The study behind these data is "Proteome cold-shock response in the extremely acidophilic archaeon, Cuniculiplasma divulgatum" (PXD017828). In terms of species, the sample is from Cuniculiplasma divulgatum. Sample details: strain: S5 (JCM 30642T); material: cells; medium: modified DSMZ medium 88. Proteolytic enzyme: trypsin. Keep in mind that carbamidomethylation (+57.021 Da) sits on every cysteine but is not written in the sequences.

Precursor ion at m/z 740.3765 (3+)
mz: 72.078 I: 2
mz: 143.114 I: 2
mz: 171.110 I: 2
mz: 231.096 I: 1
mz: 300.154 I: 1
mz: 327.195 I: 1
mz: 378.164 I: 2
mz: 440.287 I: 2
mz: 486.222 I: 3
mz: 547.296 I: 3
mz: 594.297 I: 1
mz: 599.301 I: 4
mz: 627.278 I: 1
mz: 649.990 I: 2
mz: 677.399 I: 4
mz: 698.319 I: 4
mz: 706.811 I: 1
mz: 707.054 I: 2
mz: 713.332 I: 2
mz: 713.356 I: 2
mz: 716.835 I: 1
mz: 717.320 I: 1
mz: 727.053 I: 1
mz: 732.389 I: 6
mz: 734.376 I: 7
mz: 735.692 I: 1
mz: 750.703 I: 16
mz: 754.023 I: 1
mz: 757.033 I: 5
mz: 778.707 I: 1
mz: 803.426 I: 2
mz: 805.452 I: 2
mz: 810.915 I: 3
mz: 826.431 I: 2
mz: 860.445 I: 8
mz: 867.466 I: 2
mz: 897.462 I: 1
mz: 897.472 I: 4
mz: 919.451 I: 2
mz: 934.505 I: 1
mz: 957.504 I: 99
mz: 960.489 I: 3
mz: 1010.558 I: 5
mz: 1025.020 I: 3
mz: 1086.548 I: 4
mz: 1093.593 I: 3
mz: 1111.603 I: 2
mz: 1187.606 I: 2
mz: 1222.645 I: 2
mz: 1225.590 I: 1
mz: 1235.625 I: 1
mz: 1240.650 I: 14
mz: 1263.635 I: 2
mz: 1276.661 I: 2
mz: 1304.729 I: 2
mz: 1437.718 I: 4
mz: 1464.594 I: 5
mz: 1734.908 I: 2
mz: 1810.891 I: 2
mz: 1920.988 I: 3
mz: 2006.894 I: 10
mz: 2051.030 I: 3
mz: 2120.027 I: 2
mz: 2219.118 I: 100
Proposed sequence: VAEGEIGGLALTEPGAGSDAAAIK with a sodium ion in place of a proton (+21.982 Da); the site is not settled (fairly confident, 90%)
Precursor neutral mass: 2218.108 Da
Fragment matches:
mz: 72.078 I: 2 id: ?
mz: 143.114 I: 2 id: ?
mz: 171.110 I: 2 id: b2
mz: 231.096 I: 1 id: ?
mz: 300.154 I: 1 id: b3
mz: 327.195 I: 1 id: ?
mz: 378.164 I: 2 id: ?
mz: 440.287 I: 2 id: ?
mz: 486.222 I: 3 id: b5
mz: 547.296 I: 3 id: ?
mz: 594.297 I: 1 id: ?
mz: 599.301 I: 4 id: b6
mz: 627.278 I: 1 id: ?
mz: 649.990 I: 2 id: ?
mz: 677.399 I: 4 id: ?
mz: 698.319 I: 4 id: ?
mz: 706.811 I: 1 id: ?
mz: 707.054 I: 2 id: ?
mz: 713.332 I: 2 id: ?
mz: 713.356 I: 2 id: b8
mz: 716.835 I: 1 id: ?
mz: 717.320 I: 1 id: ?
mz: 727.053 I: 1 id: ?
mz: 732.389 I: 6 id: y8
mz: 734.376 I: 7 id: precursor-H2O+++
mz: 735.692 I: 1 id: ?
mz: 750.703 I: 16 id: ?
mz: 754.023 I: 1 id: ?
mz: 757.033 I: 5 id: ?
mz: 778.707 I: 1 id: ?
mz: 803.426 I: 2 id: y9
mz: 805.452 I: 2 id: ?
mz: 810.915 I: 3 id: y18++
mz: 826.431 I: 2 id: b9
mz: 860.445 I: 8 id: y10
mz: 867.466 I: 2 id: y19++
mz: 897.462 I: 1 id: ?
mz: 897.472 I: 4 id: b10
mz: 919.451 I: 2 id: ?
mz: 934.505 I: 1 id: ?
mz: 957.504 I: 99 id: y11
mz: 960.489 I: 3 id: y21++
mz: 1010.558 I: 5 id: b11
mz: 1025.020 I: 3 id: y22++
mz: 1086.548 I: 4 id: ?
mz: 1093.593 I: 3 id: b12-H2O
mz: 1111.603 I: 2 id: b12
mz: 1187.606 I: 2 id: ?
mz: 1222.645 I: 2 id: ?
mz: 1225.590 I: 1 id: ?
mz: 1235.625 I: 1 id: ?
mz: 1240.650 I: 14 id: ?
mz: 1263.635 I: 2 id: ?
mz: 1276.661 I: 2 id: ?
mz: 1304.729 I: 2 id: ?
mz: 1437.718 I: 4 id: ?
mz: 1464.594 I: 5 id: ?
mz: 1734.908 I: 2 id: ?
mz: 1810.891 I: 2 id: ?
mz: 1920.988 I: 3 id: ?
mz: 2006.894 I: 10 id: ?
mz: 2051.030 I: 3 id: ?
mz: 2120.027 I: 2 id: y23
mz: 2219.118 I: 100 id: precursor